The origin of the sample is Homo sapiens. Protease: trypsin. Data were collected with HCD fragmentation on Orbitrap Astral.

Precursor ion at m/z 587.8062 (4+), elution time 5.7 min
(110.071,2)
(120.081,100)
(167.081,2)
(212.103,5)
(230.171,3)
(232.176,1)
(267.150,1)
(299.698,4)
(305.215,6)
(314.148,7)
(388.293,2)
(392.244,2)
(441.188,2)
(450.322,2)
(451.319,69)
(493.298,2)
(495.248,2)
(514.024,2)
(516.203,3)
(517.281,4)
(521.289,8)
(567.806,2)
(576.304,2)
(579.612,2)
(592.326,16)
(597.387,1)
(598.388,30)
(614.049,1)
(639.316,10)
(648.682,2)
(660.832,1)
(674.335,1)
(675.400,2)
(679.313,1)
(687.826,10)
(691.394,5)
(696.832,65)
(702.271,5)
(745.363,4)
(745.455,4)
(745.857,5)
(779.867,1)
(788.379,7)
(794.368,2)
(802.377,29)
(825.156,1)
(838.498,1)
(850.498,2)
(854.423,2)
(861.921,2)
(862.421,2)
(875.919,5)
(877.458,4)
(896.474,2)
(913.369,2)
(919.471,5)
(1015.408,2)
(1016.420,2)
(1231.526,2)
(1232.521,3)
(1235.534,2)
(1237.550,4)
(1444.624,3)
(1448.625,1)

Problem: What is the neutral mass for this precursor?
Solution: 2347.196 Da, the result of (m/z minus 1.00728) times 4.

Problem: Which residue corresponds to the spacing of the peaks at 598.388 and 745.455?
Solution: The residue matching the gap of 147.067 is phenylalanine (F), residue mass 147.068.

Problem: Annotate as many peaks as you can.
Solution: y1 (451.319) | y2 (598.388) | y2 2+ (299.698) | y3 (745.455) | b1 (392.244) | b2 (521.289) | b3 (592.326) | b4 (691.394) | b6 (877.458) | b7 2+ (517.281) | b9 2+ (639.316) | b10 2+ (696.832) | b11 2+ (745.363) | b12 2+ (802.377) | b13 2+ (875.919) | b10-H2O 2+ (687.826) | a2 (493.298) | internal PN (212.103) | internal DRED (516.203) | Imm-F (120.081) | cleaved tag (305.215)

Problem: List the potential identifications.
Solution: [TMTpro]-SEAVADREDDPNFFK[TMTpro] - secure

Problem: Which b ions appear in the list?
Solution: b1, b2, b3, b4, b6, b7, b9, b10, b11, b12 and b13.

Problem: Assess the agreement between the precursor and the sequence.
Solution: Since the calculated m/z is 587.8058, the error works out to +0.7 ppm.

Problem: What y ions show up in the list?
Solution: y1, y2 and y3.